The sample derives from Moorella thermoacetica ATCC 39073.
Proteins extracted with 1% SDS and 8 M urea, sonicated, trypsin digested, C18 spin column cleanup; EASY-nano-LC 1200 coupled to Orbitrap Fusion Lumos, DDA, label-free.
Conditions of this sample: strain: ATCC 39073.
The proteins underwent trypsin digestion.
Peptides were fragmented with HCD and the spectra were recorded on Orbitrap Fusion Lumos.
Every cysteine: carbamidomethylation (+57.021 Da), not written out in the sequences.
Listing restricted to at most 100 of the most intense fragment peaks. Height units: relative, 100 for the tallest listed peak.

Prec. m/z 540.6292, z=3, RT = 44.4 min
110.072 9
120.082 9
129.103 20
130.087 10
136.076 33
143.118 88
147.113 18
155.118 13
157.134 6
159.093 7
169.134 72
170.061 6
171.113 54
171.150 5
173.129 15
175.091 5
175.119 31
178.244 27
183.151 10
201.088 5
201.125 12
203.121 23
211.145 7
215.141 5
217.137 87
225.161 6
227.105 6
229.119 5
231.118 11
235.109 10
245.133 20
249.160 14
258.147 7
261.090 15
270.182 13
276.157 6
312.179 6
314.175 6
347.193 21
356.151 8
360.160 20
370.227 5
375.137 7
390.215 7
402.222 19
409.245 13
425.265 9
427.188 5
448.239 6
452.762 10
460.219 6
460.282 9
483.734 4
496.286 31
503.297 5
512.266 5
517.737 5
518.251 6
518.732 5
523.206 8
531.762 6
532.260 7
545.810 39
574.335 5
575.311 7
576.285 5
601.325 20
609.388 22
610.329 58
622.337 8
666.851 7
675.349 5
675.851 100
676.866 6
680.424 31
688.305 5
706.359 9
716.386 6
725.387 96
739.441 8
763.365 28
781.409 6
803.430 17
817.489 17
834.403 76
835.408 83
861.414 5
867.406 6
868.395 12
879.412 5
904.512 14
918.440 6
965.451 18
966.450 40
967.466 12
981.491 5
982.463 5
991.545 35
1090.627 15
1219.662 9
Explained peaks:
  175.119 y1
  312.179 y2
  425.265 y3
  609.388 y5
  680.424 y6
  817.489 y7
  409.245 y7(2+)
  904.512 y8
  452.762 y8(2+)
  991.545 y9
  1090.627 y10
  545.810 y10(2+)
  1219.662 y11
  610.329 y11(2+)
  675.851 y12(2+)
  725.387 y13(2+)
  171.113 b2
  270.182 b3
  601.325 y11-H2O(2+)
  666.851 y12-H2O(2+)
  716.386 y13-H2O(2+)
  143.118 a2
  360.160 internal VME
  110.072 Imm-H
Proposed peptide: AVVMEVSSHALALHR
Conf.: 99%
Next best: nothing close
Modified residues: none; Calculated mass: 1618.8613 Da; Precursor error: +2.7 ppm; Intensity explained: 41%; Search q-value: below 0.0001
Probable co-eluting peptide: IMAGMDIAEK (2+, m/z 539.77): y1 147.113, b2 245.133, y2 276.157, y3 347.193, y7 763.365, y8 834.403, y9 965.451